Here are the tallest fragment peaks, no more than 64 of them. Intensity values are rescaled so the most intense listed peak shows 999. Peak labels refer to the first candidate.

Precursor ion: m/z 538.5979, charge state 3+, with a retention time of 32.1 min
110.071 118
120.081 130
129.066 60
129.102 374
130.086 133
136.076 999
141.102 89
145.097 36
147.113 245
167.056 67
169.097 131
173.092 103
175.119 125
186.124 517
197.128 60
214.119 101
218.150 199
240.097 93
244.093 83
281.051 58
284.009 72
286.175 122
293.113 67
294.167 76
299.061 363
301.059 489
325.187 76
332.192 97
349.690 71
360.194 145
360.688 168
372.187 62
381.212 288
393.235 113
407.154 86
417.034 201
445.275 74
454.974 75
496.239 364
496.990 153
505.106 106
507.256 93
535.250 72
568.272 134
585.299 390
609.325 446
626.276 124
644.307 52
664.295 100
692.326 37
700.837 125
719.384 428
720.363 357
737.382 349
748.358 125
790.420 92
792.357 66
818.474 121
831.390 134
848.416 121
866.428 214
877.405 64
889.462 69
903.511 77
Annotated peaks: immonium Y (136.076), a2+ (186.124), y5+ (609.325), b5+ (585.299), y1-H2O+ (129.102), y4+ (496.239), a6+ (720.363), y6+ (737.382), y3+ (381.212), y1+ (147.113), y7+ (866.428), y2+ (218.150), b5-NH3+ (568.272), y1-NH3+ (130.086), y11++ (700.837), b6+ (748.358), y7-H2O+ (848.416), b2+ (214.119), NEY internal (407.154), NE internal (244.093), b3-NH3+ (325.187), KNEY internal (535.250), EY internal (293.113), b7+ (877.405), KNE internal (372.187), y11-NH3++ (692.326)
Best candidate: NVKNEYEQLN[+0.9840]YAK
Chance of being right: 0.99
PTMs: deamidation on N10
Monoisotopic mass: 1612.7733 Da
Share of listed intensity explained: 56%
Protein match: F-box/LRR-repeat protein 5 (FBXL5, Q9UKA1)
Protein positions: 98-110
Organism: Homo sapiens
Neutral mass: 1612.772 Da
Order not fixed by the main ion series: N1-V2, K3-E5

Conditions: In terms of species, the sample is from Homo sapiens. Protease: trypsin. Fragmentation was done with HCD.